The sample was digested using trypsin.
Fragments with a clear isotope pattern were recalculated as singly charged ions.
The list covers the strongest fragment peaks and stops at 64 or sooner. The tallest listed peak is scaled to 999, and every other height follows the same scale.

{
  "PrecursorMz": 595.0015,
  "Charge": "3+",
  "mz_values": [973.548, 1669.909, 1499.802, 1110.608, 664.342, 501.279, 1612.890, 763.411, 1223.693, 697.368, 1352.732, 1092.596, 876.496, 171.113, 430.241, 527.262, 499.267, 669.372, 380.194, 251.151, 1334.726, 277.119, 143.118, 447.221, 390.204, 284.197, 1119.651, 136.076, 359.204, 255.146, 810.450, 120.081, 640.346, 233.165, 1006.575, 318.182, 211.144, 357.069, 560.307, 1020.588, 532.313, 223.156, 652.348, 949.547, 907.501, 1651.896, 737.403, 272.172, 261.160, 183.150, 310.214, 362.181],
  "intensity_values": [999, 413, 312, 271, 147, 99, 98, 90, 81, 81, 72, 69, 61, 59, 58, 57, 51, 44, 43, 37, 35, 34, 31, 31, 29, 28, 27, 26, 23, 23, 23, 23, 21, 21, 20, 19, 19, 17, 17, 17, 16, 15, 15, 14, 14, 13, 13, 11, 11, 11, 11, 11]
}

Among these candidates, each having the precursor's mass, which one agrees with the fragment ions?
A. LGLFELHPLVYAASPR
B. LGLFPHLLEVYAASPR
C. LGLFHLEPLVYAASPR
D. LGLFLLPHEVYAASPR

A.

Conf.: 99%
Identified fragments:
- 120.081: immonium F
- 136.076: immonium Y
- 143.118: a(2)+
- 171.113: b(2)+
- 183.150: int(PL-CO)
- 211.144: int(PL)
- 223.156: int(LH-CO)
- 233.165: int(LF-CO)
- 251.151: int(LH)
- 255.146: y(2)-NH3+
- 261.160: int(LF)
- 272.172: y(2)+
- 277.119: int(FE)
- 284.197: b(3)+
- 310.214: int(PLV)
- 318.182: int(GLF)
- 359.204: y(3)+
- 362.181: int(ELH-H2O)
- 380.194: int(ELH)
- 390.204: int(LFE)
- 430.241: y(4)+
- 501.279: y(5)+
- 527.262: int(FELH)
- 532.313: a(5)+
- 560.307: b(5)+
- 664.342: y(6)+
- 763.411: y(7)+
- 810.450: b(7)+
- 876.496: y(8)+
- 907.501: b(8)+
- 973.548: y(9)+
- 1020.588: b(9)+
- 1092.596: y(10)-H2O+
- 1110.608: y(10)+
- 1119.651: b(10)+
- 1223.693: y(11)+
- 1334.726: y(12)-H2O+
- 1352.732: y(12)+
- 1499.802: y(13)+
- 1612.890: y(14)+
- 1651.896: y(15)-H2O+
- 1669.909: y(15)+